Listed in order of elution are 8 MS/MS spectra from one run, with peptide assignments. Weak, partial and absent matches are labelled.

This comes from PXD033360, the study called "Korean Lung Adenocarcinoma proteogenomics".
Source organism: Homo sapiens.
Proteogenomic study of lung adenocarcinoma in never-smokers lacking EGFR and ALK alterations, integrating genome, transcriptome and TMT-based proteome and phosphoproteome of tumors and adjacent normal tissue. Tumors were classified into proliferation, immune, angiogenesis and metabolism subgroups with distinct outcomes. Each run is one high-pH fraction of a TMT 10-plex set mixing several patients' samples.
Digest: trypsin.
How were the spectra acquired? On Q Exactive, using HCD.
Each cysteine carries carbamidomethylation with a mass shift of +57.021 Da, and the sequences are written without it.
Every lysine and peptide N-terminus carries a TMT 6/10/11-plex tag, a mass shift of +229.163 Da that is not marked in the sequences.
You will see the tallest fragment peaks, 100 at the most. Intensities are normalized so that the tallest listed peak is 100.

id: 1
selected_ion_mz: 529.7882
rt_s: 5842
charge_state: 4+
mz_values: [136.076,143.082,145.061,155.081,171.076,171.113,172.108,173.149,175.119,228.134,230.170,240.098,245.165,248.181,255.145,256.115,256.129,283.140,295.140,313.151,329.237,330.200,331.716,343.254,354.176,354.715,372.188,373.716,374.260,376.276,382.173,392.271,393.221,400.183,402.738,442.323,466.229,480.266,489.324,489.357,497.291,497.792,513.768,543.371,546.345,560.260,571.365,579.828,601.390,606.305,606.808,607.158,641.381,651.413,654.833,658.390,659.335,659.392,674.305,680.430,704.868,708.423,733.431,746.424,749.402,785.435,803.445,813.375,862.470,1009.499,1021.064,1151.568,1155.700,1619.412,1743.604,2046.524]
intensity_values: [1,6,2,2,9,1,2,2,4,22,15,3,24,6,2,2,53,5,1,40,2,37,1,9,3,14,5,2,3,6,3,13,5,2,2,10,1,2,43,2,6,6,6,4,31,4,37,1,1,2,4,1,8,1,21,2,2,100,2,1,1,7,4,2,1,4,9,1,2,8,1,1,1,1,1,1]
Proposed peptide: LVEHVPGQPVRNPQCR with an M+1 precursor
Estimated confidence: 90%
Lower-ranked matches: none in contention
Interpreted peaks: y1 +R 175.119, y4 +PQC 560.260, y5 +N 674.305, y8^2 +PVR 513.768, y10^2 +GQ 606.305, y11^2 +P 654.833, b1 +L 343.254, b2 +V 442.323, b3 +E 571.365, b4 +H 708.423, b4^2 354.715, y6-NH3 813.375, y8-NH3 1009.499, a3 543.371, a4 680.430, intact tag 230.170, y10^2+i 606.808

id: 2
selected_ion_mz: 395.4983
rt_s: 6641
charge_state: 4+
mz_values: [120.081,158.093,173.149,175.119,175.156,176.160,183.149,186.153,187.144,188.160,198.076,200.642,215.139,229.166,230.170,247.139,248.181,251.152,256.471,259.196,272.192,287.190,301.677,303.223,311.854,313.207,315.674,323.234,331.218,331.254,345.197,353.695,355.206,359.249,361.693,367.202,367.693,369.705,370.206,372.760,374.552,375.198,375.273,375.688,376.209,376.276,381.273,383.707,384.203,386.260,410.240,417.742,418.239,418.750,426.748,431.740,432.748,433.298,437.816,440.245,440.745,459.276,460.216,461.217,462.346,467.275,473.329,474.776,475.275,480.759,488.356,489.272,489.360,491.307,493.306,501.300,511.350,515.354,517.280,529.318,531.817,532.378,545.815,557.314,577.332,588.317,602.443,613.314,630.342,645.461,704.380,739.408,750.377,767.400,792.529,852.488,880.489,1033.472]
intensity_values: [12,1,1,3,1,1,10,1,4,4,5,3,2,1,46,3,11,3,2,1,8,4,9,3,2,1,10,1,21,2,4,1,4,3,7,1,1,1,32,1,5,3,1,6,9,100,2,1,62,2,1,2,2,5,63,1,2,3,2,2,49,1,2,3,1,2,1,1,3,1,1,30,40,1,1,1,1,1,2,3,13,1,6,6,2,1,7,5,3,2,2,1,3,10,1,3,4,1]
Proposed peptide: DRQ[Deamidated]HLPLIK
Estimated confidence: 99%
Lower-ranked matches: none in contention
Error: -1.1 ppm
Interpreted peaks: y1 +K 376.276, y2 +I 489.360, y3 +L 602.443, b1 +D 345.197, b2 +R 501.300, b2^2 251.152, b3 +Q[Deamidated] 630.342, b3^2 315.674, b4 +H 767.400, b4^2 384.203, b4^3 256.471, b5 +L 880.489, b5^2 440.745, b6^2 +P 489.272, b7^2 +L 545.815, y1-NH3 359.249, b3-NH3 613.314, b4-NH3 750.377, b4-H2O^2 375.198, b4-NH3^2 375.688, b5-H2O^2 431.740, b6-NH3^2 480.759, a4 739.408, a5 852.488, intact tag 230.170

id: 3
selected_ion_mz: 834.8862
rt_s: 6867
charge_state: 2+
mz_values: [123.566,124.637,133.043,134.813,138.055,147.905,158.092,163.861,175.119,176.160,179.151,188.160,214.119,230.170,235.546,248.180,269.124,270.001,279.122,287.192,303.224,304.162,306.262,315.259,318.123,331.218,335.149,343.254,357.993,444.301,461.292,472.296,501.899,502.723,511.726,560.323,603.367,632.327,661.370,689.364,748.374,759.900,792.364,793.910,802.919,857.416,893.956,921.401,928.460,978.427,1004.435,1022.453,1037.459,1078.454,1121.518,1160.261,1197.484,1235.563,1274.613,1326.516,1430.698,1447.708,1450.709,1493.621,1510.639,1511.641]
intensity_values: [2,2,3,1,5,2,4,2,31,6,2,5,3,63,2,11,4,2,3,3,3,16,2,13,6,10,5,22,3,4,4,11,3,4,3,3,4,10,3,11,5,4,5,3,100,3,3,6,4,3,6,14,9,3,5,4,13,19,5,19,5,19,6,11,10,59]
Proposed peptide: IQ[Deamidated]CCETVNVCR
Estimated confidence: 99%
Lower-ranked matches: none in contention
Error: -3.2 ppm
Interpreted peaks: y1 +R 175.119, y2 +C 335.149, y6 748.374, y8 +CE 1037.459, y9 +C 1197.484, y10 +Q[Deamidated] 1326.516, b1 +I 343.254, b2 +Q[Deamidated] 472.296, b3 +C 632.327, b4 +C 792.364, b5 +E 921.401, b6 +T 1022.453, b7 +V 1121.518, b8 +N 1235.563, y1-NH3 158.092, y2-NH3 318.123, b6-H2O 1004.435, a1 315.259, a2 444.301, immonium C(cam) 133.043, intact tag 230.170

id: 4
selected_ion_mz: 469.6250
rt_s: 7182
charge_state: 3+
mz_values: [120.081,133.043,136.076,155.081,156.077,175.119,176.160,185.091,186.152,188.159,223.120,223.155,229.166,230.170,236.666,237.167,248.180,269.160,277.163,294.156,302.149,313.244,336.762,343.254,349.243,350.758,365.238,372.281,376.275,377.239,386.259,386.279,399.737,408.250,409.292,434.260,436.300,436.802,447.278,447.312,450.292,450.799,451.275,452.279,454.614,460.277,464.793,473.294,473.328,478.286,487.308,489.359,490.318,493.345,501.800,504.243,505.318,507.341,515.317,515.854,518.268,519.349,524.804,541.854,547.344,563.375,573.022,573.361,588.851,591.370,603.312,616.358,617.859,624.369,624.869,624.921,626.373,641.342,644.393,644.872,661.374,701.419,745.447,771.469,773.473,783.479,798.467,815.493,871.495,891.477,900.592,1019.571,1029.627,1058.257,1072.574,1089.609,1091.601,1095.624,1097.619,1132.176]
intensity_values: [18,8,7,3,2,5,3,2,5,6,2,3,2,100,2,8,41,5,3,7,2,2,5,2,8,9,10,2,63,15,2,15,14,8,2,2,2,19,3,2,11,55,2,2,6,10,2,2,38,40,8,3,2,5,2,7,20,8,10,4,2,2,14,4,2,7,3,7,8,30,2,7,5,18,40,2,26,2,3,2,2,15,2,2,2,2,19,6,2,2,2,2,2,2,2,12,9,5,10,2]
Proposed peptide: FTLPGREK with an M+1 precursor
Estimated confidence: 99%
Lower-ranked matches: none in contention
Interpreted peaks: y1 +K 376.275, y2 +E 505.318, y5 +PGR 815.493, y5^2 408.250, y6^2 +L 464.793, y7 +T 1029.627, y7^2 515.317, b1 +F 377.239, b2 +T 478.286, b3 +L 591.370, b5 +PG 745.447, b6^2 +R 451.275, y2-H2O 487.308, y3-NH3 644.393, y4-NH3 701.419, y5-NH3 798.467, y5-NH3^2 399.737, b2-H2O 460.277, b3-H2O 573.361, a1 349.243, a2 450.292, a3 563.375, immonium F 120.081, intact tag 230.170

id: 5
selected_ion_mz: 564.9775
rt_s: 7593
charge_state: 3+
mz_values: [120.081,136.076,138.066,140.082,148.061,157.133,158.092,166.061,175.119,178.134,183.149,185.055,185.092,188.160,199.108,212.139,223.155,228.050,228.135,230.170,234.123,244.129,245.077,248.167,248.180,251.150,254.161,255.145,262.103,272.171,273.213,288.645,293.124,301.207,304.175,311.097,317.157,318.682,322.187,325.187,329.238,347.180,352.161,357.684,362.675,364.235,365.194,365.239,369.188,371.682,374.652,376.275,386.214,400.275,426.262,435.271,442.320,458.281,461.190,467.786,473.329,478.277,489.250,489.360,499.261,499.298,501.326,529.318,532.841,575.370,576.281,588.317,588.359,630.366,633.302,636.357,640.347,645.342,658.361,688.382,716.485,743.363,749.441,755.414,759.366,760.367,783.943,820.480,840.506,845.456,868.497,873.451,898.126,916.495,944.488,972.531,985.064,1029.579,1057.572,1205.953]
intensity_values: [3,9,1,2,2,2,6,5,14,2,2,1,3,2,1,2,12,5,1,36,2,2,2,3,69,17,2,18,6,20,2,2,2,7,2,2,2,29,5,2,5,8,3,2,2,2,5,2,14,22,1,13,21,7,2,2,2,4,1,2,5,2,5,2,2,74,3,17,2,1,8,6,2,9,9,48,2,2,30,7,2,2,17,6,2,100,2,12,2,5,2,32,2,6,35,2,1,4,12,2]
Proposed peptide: VGS[Formyl]SGDIALHINPR
Estimated confidence: 50%
Lower-ranked matches: VGSS[Formyl]GDIALHINPR [40%]
Interpreted peaks (best match): y1 +R 175.119, y2 +P 272.171, y3 +N 386.214, y4 +I 499.298, y5 +H 636.357, y5^2 318.682, y6 +L 749.441, y7 +A 820.480, b1 +V 329.238, b4 +GS[Formyl]S 588.317, b5 +G 645.342, b6 +D 760.367, b7 +I 873.451, b8 +A 944.488, b9 +L 1057.572, y1-NH3 158.092, y2-H2O 254.161, y2-NH3 255.145, y3-NH3 369.188, a7 845.456, a8 916.495, a9 1029.579, int(LH-CO) 223.155, int(IN) 228.135, int(LH) 251.150, int(ALH) 322.187, int(INP) 325.187, int(LHI) 364.235, int(HIN) 365.194, int(IALH) 435.271, int(LHIN) 478.277, intact tag 230.170

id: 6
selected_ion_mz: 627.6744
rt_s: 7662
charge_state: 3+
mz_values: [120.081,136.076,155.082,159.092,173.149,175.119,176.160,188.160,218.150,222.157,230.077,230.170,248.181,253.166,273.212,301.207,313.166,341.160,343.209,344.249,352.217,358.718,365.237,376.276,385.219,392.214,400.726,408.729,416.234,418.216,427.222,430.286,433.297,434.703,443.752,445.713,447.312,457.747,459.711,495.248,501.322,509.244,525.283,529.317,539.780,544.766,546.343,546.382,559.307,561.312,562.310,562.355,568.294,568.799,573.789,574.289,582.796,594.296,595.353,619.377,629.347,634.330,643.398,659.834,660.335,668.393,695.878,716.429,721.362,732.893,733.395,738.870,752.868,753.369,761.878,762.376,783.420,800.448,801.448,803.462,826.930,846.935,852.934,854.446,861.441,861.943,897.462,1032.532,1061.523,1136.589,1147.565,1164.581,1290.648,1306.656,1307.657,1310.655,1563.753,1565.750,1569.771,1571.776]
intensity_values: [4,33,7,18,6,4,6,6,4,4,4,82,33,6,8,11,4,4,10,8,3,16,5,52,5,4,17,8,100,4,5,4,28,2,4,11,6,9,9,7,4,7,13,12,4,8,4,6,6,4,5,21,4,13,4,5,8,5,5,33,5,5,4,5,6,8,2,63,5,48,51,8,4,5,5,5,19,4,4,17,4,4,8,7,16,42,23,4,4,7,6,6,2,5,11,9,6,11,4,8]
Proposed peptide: ADLRDNYSPGWK with an M+1 precursor
Estimated confidence: 99%
Lower-ranked matches: none in contention
Interpreted peaks: y1 +K 376.276, y2 +W 562.355, y3 +G 619.377, y4 +P 716.429, y4^2 358.718, y5 +S 803.462, y10^2 732.893, b1 +A 301.207, b2 +D 416.234, b3 +L 529.317, b4^2 +R 343.209, b5 +D 800.448, b5^2 400.726, b6^2 +N 457.747, b8 +YS 1164.581, b8^2 582.796, b10^2 +PG 659.834, b11^2 +W 752.868, b4-NH3 668.393, b5-NH3 783.420, b5-NH3^2 392.214, b6-NH3 897.462, b8-NH3 1147.565, b8-H2O^2 573.789, a1 273.212, a3 501.322, a8 1136.589, int(PG) 155.082, int(DN) 230.077, int(PGW) 341.160, int(DLR) 385.219, immonium Y 136.076, immonium W 159.092, intact tag 230.170, b8-H2O^2+i 574.289, b10^2+i 660.335, y10^2+i 733.395, b11^2+i 753.369, b5+i 801.448

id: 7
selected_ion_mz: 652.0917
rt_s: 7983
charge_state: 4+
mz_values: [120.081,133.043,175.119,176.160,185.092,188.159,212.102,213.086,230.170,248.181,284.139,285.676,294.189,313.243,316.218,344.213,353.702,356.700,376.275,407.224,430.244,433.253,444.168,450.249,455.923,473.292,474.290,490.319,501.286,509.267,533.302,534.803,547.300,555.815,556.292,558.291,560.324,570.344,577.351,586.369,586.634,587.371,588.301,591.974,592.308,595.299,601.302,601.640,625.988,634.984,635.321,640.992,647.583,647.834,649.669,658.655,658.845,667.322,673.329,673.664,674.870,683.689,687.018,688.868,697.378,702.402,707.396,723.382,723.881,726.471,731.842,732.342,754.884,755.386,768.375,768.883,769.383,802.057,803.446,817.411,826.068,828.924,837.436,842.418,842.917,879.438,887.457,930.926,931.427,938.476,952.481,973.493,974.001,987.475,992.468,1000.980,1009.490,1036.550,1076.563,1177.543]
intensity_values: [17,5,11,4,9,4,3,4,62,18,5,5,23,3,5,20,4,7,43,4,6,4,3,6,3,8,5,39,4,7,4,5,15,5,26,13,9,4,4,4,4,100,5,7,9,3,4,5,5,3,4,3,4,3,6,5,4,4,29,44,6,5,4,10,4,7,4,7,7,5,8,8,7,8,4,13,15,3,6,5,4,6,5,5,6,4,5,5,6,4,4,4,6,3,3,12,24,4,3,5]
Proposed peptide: NPDRELRPWCFTTDPNK with an M+1 precursor
Estimated confidence: 99%
Lower-ranked matches: none in contention
Interpreted peaks: y1 +K 376.275, y2 +N 490.319, y3 +P 587.371, y3^2 294.189, y4 +D 702.402, y5 +T 803.446, y14^3 683.689, b1 +N 344.213, b3 +PD 556.292, b4^2 +R 356.700, b7^2 +ELR 555.815, b9^2 +PW 697.378, b12^3 +CFT 601.302, b13^3 +T 634.984, b14^2 +D 1009.490, b14^3 673.329, y2-NH3 473.292, y3-NH3 570.344, y3-NH3^2 285.676, y11-NH3^2 817.411, b7-NH3^2 547.300, b9-NH3^2 688.868, b10-NH3^2 768.883, b11-NH3^2 842.418, b14-NH3^2 1000.980, a1 316.218, precursor-NH3^4 647.583, int(PD-CO) 185.092, int(PN) 212.102, int(PD) 213.086, int(PW) 284.139, int(PWC) 444.168, immonium F 120.081, immonium C(cam) 133.043, intact tag 230.170, b12^3+i 601.640, b13^3+i 635.321, precursor-NH3^4+i 647.834, b14^3+i 673.664, b10-NH3^2+i 769.383, b11-NH3^2+i 842.917

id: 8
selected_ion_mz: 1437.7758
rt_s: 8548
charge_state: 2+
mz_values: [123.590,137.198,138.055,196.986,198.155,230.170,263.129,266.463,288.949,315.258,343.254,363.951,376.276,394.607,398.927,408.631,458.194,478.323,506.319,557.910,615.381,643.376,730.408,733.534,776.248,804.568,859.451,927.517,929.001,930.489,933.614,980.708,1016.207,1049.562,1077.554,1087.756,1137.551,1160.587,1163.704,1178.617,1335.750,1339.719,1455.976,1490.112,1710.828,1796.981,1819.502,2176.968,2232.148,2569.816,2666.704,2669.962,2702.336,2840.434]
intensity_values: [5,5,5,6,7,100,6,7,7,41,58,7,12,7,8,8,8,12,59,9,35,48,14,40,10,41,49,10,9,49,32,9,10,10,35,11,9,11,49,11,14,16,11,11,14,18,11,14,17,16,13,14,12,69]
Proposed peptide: LYHSEAFTVNFGDTEEAKK with an M+1 precursor
Estimated confidence: 99%
Lower-ranked matches: none in contention
Interpreted peaks: y1 +K 376.276, y2 +K 733.534, y3 +A 804.568, y4 +E 933.614, y6 +TE 1163.704, y8 +GD 1335.750, y12 1796.981, b1 +L 343.254, b2 +Y 506.319, b3 +H 643.376, b4 +S 730.408, b5 +E 859.451, b6 +A 930.489, b7 +F 1077.554, b13 1710.828, b8-H2O 1160.587, a1 315.258, a2 478.323, a3 615.381, a7 1049.562, intact tag 230.170